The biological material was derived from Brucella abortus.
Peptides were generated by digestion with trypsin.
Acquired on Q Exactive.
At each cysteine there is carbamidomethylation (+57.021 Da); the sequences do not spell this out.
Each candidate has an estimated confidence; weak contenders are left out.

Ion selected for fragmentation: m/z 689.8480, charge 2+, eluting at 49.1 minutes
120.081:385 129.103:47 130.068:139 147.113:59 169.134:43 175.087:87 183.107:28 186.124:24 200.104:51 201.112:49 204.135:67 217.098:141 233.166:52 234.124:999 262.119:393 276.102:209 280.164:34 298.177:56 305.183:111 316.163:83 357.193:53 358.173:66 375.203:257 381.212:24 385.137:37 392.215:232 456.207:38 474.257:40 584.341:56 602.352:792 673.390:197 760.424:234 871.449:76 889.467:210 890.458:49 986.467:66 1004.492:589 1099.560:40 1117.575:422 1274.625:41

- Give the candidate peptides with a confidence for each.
  1. NFLDESAPLSTGK - firm, 99%

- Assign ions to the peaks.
  147.113 y1 +K
204.135 y2 +G
305.183 y3 +T
392.215 y4 +S
602.352 y6 +PL
673.390 y7 +A
760.424 y8 +S
889.467 y9 +E
1004.492 y10 +D
1117.575 y11 +L
262.119 b2 +NF
375.203 b3 +L
129.103 y1-H2O
186.124 y2-H2O
584.341 y6-H2O
871.449 y9-H2O
1099.560 y11-H2O
357.193 b3-H2O
358.173 b3-NH3
234.124 a2
298.177 internal PLS
120.081 immonium F

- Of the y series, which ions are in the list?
  y1, y2, y3, y4, y6, y7, y8, y9, y10 and y11.

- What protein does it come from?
  Malate synthase G (glcB, Q57BM8), residues 179 to 191.

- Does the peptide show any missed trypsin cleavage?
  No, none.